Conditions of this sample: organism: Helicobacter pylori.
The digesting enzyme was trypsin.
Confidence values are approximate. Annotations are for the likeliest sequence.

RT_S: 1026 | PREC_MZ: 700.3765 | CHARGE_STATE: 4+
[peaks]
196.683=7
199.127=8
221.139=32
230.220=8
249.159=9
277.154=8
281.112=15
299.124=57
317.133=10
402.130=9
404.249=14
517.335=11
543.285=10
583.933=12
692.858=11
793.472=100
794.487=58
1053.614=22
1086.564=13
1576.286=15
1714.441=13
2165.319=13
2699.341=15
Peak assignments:
404.249	y4
517.335	y5
543.285	b10^2+
793.472	y7
1053.614	y9
Putative IDs:
  LGIENKPAFDISAAC[+57.0215]TGFIYLLSVAK: 0.60